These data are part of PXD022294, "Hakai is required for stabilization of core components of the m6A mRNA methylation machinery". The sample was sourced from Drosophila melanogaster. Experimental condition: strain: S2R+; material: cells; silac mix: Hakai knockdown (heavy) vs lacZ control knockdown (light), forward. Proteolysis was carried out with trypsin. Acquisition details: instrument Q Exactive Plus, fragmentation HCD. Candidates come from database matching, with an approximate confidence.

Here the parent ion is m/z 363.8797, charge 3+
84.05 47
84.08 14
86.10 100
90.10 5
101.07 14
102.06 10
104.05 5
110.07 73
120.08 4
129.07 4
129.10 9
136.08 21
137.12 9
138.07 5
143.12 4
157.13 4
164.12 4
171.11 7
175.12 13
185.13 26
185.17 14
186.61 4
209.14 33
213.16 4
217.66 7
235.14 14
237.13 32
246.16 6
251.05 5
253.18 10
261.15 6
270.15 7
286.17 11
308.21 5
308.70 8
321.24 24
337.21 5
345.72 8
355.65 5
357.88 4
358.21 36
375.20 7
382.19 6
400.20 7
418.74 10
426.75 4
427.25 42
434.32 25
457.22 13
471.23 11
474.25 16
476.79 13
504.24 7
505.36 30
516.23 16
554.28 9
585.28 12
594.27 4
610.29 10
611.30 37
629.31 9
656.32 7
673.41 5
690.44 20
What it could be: {"HVYGQALK(+8.01)R(+10.01)": "90%"}
PTMs: a heavy SILAC label on K8 and a heavy SILAC label on R9
Formula: C36[13C]12H78N10[15N]6O12
Precursor mass error: -3.4 ppm
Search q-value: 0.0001
Species: Drosophila melanogaster
Interpreted peaks: 185.13 (y1); 321.24 (y2); 434.32 (y3); 217.66 (y3++); 505.36 (y4); 253.18 (y4++); 690.44 (y6); 345.72 (y6++); 427.25 (y7++); 476.79 (y8++); 237.13 (b2); 400.20 (b3); 457.22 (b4); 585.28 (b5); 656.32 (b6); 308.70 (y5-NH3++); 673.41 (y6-NH3); 337.21 (y6-NH3++); 418.74 (y7-NH3++); 382.19 (b3-H2O); 209.14 (a2); 357.88 (precursor-H2O+++); 358.21 (precursor-NH3+++); 84.05 (imm(Q-NH3)); 86.10 (imm(L/I)); 101.07 (imm(Q)); 110.07 (imm(H)); 136.08 (imm(Y))